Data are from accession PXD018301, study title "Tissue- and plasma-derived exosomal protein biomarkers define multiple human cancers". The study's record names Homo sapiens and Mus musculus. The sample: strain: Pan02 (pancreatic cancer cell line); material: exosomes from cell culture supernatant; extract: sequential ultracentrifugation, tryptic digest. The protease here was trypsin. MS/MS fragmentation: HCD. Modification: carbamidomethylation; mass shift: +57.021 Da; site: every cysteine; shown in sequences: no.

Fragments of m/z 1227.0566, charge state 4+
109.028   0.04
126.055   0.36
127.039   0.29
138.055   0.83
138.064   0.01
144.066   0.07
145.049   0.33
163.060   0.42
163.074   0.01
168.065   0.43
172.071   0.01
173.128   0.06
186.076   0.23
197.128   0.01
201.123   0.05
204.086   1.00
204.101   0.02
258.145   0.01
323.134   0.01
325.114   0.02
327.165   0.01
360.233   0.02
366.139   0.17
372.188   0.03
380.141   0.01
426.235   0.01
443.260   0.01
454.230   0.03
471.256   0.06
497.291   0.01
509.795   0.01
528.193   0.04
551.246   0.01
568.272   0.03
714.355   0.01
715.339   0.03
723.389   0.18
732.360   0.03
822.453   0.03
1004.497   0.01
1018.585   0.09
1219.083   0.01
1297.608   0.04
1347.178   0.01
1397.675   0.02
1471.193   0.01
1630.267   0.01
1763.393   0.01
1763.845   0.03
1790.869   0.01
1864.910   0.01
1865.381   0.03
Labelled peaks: 138.055 is HexNAc fragment; 144.066 is HexNAc fragment; 168.065 is HexNAc-2H2O; 172.071 is int(GN); 173.128 is a2; 186.076 is HexNAc-H2O; 197.128 is int(VP); 201.123 is b2; 204.086 is HexNAc; 258.145 is b3; 360.233 is y3; 366.139 is HexHexNAc; 372.188 is b4; 443.260 is a5; 454.230 is b5-NH3; 471.256 is b5; 497.291 is y4; 509.795 is y9++; 528.193 is Hex2HexNAc; 568.272 is b6-NH3; 714.355 is b7-H2O; 715.339 is b7-NH3; 723.389 is y6; 732.360 is b7; 822.453 is y7; 1004.497 is y18++; 1018.585 is y9; 1297.608 is y24++; 1347.178 is y25++; 1397.675 is y26++; 1471.193 is y27++; 1763.393 is Y0++; 1864.910 is Y1++
What it could be: {"SLGNVN[Glycan:HexNAc2Hex6]FTVSAEAVESQELCGSEVPVVPEHGRK via the M+1 peak": 0.90}
Calculated monoisotopic mass: 4903.1963 Da; Intensity explained: 69%; From protein: Alpha-2-macroglobulin (A2M, Q7SIH1); Taxon: Bos taurus; Observed mass: 4904.197 Da (M+1 peak); Order not fixed by the main ion series: S1-L2, S10-E15, S16-V24, P25-V26, P28-E29, G31-K33